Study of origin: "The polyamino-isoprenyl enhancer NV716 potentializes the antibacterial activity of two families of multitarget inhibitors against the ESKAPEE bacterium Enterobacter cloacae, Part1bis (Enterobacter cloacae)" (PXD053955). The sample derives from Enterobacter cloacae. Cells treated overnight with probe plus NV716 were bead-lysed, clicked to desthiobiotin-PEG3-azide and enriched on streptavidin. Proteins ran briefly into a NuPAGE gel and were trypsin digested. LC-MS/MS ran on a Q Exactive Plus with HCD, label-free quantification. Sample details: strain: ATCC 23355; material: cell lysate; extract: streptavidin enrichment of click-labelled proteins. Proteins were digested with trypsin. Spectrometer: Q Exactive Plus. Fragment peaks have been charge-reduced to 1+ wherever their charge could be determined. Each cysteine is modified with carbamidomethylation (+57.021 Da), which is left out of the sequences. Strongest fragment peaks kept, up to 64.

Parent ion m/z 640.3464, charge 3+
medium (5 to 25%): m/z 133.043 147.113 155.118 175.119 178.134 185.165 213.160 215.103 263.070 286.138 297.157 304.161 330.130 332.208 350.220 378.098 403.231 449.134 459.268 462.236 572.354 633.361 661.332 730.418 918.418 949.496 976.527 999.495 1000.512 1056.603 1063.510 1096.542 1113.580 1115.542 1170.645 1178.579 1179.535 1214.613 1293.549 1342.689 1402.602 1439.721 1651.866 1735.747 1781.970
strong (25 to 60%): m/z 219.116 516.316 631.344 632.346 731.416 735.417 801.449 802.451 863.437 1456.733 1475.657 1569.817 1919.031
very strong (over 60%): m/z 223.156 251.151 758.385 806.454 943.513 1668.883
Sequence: HIVINGDNLHAYLGVQR
Confidence in the match: high, 99%
Molecular formula: C85H135N27O24; Theoretical neutral mass: 1918.0173 Da; Intensity explained: 53%; Precursor neutral mass: 1918.017 Da
Interpreted peaks: y(1) 175.119 | internal-IV-CO 185.165 | internal-IV 213.160 | a(2) 223.156 | b(2) 251.151 | b(3)-H2O 332.208 | b(3) 350.220 | y(4) 459.268 | y(5) 572.354 | y(6) 735.417 | y(7) 806.454 | b(8) 863.437 | y(8) 943.513 | b(9) 976.527 | y(9) 1056.603 | b(10) 1113.580 | y(10) 1170.645 | y(12) 1342.689 | y(13) 1456.733 | y(14) 1569.817 | y(15)-NH3 1651.866 | y(15) 1668.883 | y(16) 1781.970 | prec 1919.031